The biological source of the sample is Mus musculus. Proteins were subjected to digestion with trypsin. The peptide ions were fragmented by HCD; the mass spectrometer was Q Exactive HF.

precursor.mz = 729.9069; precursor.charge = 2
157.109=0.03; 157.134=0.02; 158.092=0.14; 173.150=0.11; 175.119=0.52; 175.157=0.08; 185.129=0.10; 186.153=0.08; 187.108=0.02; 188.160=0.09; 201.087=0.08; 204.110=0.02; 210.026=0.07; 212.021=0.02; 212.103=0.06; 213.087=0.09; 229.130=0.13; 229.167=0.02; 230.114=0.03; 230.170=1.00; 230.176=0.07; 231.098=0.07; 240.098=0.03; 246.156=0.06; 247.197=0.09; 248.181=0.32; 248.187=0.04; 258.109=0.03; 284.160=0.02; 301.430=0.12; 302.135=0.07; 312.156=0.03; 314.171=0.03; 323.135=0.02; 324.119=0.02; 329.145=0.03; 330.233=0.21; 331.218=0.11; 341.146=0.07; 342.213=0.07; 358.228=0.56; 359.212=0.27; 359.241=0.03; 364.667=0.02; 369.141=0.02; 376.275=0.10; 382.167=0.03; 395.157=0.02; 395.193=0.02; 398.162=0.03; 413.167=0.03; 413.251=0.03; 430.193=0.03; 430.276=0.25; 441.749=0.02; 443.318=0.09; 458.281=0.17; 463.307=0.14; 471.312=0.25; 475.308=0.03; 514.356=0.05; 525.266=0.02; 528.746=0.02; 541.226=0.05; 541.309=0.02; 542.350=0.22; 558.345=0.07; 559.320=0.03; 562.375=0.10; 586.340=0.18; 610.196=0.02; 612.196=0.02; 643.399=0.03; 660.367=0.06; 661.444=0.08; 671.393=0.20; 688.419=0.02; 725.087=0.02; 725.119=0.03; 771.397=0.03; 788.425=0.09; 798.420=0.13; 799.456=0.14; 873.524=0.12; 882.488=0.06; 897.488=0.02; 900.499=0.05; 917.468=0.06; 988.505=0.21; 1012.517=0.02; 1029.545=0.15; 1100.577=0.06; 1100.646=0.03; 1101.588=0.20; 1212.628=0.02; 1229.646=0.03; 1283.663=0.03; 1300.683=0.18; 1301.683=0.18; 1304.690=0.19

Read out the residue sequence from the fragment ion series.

Precursor m/z = 729.9069, charge = 2+, neutral mass = 1457.799 Da.

y ladder (C-terminus first), start = water + proton (19.018):
y1 175.119: +156.101 = R
y2 246.156: +71.037 = A
y3 359.241: +113.085 = L/I
y4 430.276: +71.035 = A
y5 559.320: +129.044 = E
y6 660.367: +101.047 = T
y7 788.425: +128.058 = Q
y8 917.468: +129.043 = E
y9 988.505: +71.037 = A
y10 1101.588: +113.083 = L/I
MH+ exceeds the last y ion by 357.22, corresponding to Q with the terminal +229.16

Start at 1.007 (a proton) and follow the b series from the N-terminus:
b1 358.228: +357.221 = Q with the terminal +229.16
b2 471.312: +113.084 = L/I
b3 542.350: +71.038 = A
b4 671.393: +129.043 = E
b5 799.456: +128.063 = Q
b6 900.499: +101.043 = T
b7 1029.545: +129.046 = E
b8 1100.577: +71.032 = A
Beyond the last b ion, up to the whole peptide (MH+, less water): 340.22 = an unresolved gap

Match: [TMT6plex]-QLAEQTEALAR, calculated mass 1457.804 Da. Telling L from I takes more than these masses.

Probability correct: 90%
Explained peaks: 175.119 (y1), 246.156 (y2), 359.241 (y3), 430.276 (y4), 559.320 (y5), 660.367 (y6), 788.425 (y7), 917.468 (y8), 988.505 (y9), 1101.588 (y10), 358.228 (b1), 471.312 (b2), 542.350 (b3), 671.393 (b4), 799.456 (b5), 900.499 (b6), 1029.545 (b7), 1100.577 (b8), 157.109 (y1-H2O), 158.092 (y1-NH3), 229.130 (y2-NH3), 342.213 (y3-NH3), 413.251 (y4-NH3), 541.309 (y5-H2O), 771.397 (y7-NH3), 882.488 (b6-H2O), 1012.517 (b7-NH3), 330.233 (a1), 443.318 (a2), 514.356 (a3), 643.399 (a4), 157.134 (internal LA-CO), 185.129 (internal LA), 201.087 (internal AE), 212.103 (internal QT-H2O), 213.087 (internal TE-H2O), 230.114 (internal QT), 231.098 (internal TE), 240.098 (internal EQ-H2O), 258.109 (internal EQ), 302.135 (internal TEA), 314.171 (internal LAE), 329.145 (internal AEQ), 430.193 (internal AEQT), 230.170 (cleaved tag)